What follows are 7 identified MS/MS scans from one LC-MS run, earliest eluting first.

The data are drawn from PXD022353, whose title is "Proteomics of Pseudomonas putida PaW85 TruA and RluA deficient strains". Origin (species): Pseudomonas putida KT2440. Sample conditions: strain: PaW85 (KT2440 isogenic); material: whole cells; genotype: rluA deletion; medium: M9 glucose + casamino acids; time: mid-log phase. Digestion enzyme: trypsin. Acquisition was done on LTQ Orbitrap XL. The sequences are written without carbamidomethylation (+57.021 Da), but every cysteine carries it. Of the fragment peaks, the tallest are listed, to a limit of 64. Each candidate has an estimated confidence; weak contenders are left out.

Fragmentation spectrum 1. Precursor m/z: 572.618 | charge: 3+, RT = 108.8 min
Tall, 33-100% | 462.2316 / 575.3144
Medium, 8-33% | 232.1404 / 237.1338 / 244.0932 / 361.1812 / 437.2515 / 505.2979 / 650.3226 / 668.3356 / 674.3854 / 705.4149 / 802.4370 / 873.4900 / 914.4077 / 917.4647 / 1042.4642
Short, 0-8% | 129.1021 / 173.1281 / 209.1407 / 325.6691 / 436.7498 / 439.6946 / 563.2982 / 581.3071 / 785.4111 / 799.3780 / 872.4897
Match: HVVGSTSMDQVLTEGR [very high, 99%]
Labelled peaks: 209.14 (a2); 232.14 (y2); 237.13 (b2); 244.09 (int DQ); 325.67 (b7-H2O²⁺); 361.18 (y3); 462.23 (y4); 563.30 (b6-H2O); 575.31 (y5); 581.31 (b6); 650.32 (b7-H2O); 668.34 (b7); 674.39 (y6); 785.41 (y7-NH3); 799.38 (b8); 802.44 (y7); 914.41 (b9); 917.46 (y8); 1042.46 (b10)

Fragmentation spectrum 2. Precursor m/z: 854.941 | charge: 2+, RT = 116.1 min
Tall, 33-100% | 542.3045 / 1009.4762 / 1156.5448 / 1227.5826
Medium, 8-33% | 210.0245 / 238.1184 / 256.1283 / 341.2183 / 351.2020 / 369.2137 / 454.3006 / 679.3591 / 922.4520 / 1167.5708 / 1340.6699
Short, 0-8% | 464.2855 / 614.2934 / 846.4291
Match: GPTLIAFSNEHPGAAAR [very high, 99%]
Labelled peaks: 238.12 (b3-H2O); 256.13 (b3); 341.22 (a4); 351.20 (b4-H2O); 369.21 (b4); 464.29 (b5-H2O); 542.30 (y6); 614.29 (y12²⁺); 679.36 (y7); 846.43 (precursor-NH3²⁺); 922.45 (y9); 1009.48 (y10); 1156.54 (y11); 1167.57 (b11); 1227.58 (y12); 1340.67 (y13)

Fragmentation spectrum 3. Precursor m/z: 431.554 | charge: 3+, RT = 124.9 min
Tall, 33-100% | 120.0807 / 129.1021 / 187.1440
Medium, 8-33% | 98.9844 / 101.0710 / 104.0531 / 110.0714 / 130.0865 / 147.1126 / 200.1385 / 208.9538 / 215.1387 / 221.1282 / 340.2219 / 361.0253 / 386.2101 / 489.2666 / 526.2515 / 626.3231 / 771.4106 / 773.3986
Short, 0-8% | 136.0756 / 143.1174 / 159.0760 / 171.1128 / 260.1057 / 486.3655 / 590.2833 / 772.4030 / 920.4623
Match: LGAMFFHGEGVK [very high, 99%]
Labelled peaks: 104.05 (imm(M)); 110.07 (imm(H)); 120.08 (imm(F)); 129.10 (y1-H2O); 130.09 (y1-NH3); 143.12 (a2); 147.11 (y1); 171.11 (b2); 260.11 (int GAM); 489.27 (y5); 526.25 (y9²⁺); 590.28 (y11²⁺); 626.32 (y6); 773.40 (y7); 920.46 (y8)

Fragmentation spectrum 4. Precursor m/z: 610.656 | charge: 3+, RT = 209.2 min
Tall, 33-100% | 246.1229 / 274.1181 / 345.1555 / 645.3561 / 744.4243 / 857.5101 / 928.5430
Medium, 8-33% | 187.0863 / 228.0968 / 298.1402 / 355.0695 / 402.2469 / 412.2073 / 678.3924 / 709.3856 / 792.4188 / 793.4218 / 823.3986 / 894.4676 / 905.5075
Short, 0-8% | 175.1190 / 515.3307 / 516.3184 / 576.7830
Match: HRDALTEITDYLGLGR [high, 90%]
Labelled peaks: 175.12 (y1); 402.25 (y4); 412.21 (b7²⁺); 515.33 (y5); 576.78 (b10²⁺); 678.39 (y6); 793.42 (y7); 823.40 (b7); 894.47 (y8)

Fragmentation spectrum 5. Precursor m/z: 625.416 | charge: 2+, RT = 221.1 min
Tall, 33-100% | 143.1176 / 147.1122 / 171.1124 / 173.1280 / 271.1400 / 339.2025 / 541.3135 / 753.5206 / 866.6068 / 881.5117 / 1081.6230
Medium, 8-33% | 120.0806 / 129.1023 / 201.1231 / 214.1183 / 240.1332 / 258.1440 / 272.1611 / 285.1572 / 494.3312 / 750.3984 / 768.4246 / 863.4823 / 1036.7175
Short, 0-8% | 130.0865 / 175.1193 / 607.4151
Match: VNGILPGLLILK [high, 90%]
Labelled peaks: 129.10 (y1-H2O); 130.09 (y1-NH3); 147.11 (y1); 214.12 (b2); 271.14 (b3); 285.16 (int NGI); 494.33 (int PGLLI); 607.42 (int PGLLIL); 753.52 (y7); 866.61 (y8); 1036.72 (y10)

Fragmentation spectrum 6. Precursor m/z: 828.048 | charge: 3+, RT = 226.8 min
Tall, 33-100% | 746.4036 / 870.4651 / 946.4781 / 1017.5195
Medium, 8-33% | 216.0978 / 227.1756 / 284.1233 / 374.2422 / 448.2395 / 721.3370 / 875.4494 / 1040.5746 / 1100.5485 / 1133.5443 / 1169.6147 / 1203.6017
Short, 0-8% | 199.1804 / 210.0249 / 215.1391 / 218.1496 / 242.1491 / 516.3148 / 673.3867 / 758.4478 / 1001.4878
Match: SQPAACDTLFGMWAAEGQLTEAK [high, 90%]
Labelled peaks: 215.14 (int TL); 216.10 (b2); 218.15 (y2); 242.15 (int QL); 448.24 (y4); 746.40 (y7); 875.45 (y8); 946.48 (y9); 1017.52 (y10); 1203.60 (y11)
Likely also present: ILFLEGIPNVQDLGK/2 at m/z 828.47, with 227.18 (b2); 374.24 (b3); 673.39 (b6); 870.47 (y8); 1040.57 (y10); 1169.61 (y11)

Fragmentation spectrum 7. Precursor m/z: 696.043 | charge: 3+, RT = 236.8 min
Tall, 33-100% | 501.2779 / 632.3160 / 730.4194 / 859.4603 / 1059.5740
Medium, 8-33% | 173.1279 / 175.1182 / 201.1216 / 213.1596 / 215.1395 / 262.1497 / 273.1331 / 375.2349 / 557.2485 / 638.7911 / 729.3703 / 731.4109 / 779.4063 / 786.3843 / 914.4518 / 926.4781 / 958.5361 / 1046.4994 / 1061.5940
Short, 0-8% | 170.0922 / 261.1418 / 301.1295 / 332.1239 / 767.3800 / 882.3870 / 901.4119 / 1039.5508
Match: NWQGAPIFITVEGANILSR [very high, 99%]
Labelled peaks: 173.13 (int TV-CO); 175.12 (y1); 201.12 (int TV); 215.14 (int IT); 262.15 (y2); 273.13 (a2); 301.13 (b2); 375.23 (y3); 557.25 (b5); 730.42 (y7); 767.38 (b7); 859.46 (y8); 914.45 (b8); 958.54 (y9); 1059.57 (y10)